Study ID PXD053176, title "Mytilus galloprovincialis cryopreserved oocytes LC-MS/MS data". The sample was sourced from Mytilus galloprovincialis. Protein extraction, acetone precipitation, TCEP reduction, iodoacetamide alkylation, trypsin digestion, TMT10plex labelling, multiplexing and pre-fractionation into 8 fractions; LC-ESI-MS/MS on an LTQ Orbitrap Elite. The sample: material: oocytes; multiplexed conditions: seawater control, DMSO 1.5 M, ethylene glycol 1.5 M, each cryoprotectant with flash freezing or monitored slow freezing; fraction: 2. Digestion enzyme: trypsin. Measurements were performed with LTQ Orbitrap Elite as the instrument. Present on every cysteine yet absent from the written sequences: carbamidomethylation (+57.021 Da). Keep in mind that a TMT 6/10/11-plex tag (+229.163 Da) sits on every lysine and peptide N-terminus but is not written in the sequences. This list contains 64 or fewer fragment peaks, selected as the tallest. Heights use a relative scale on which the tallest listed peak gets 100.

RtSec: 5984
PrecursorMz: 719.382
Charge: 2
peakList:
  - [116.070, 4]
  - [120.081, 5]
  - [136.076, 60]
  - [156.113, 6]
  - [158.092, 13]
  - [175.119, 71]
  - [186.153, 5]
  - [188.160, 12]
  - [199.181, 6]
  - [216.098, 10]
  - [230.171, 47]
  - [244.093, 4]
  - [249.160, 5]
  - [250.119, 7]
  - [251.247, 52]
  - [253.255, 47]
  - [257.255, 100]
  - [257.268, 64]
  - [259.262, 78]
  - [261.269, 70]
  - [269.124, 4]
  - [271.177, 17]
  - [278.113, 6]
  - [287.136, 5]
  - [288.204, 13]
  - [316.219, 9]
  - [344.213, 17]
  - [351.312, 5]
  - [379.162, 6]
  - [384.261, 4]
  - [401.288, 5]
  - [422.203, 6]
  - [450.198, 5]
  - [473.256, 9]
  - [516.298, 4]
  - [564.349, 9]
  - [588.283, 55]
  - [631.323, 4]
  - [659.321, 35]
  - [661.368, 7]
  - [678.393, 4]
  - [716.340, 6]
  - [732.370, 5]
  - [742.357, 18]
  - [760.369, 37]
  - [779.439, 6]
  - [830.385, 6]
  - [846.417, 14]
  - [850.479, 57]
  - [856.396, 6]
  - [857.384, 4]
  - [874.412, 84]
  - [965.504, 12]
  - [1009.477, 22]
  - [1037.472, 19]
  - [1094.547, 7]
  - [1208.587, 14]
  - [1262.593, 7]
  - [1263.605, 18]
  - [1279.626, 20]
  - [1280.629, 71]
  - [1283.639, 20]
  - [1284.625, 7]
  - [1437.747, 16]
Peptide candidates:
  NEDATNYILR, very strong
Modified residues: only the fixed ones
Elemental formula: C59[13C]4H101N16[15N]O21
Monoisotopic mass: 1436.7462 Da
Intensity explained: 53%
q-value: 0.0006
Protein's organism: Mytilus galloprovincialis
Order not fixed by the main ion series: none
Ions assigned: 136.076 [Y immonium]; 158.092 [y1-NH3]; 175.119 [y1]; 216.098 [internal TN]; 230.171 [tag ion]; 250.119 [internal NY-CO]; 269.124 [internal ATN-H2O]; 271.177 [y2-NH3]; 278.113 [internal NY]; 287.136 [internal ATN]; 288.204 [y2]; 316.219 [a1]; 344.213 [b1]; 379.162 [internal TNY]; 384.261 [y3-NH3]; 401.288 [y3]; 450.198 [internal ATNY]; 473.256 [b2]; 564.349 [y4]; 588.283 [b3]; 631.323 [a4]; 659.321 [b4]; 661.368 [y5-NH3]; 678.393 [y5]; 732.370 [a5]; 742.357 [b5-H2O]; 760.369 [b5]; 779.439 [y6]; 846.417 [a6]; 850.479 [y7]; 856.396 [b6-H2O]; 857.384 [b6-NH3]; 874.412 [b6]; 965.504 [y8]; 1009.477 [a7]; 1037.472 [b7]; 1094.547 [y9]; 1437.747 [prec]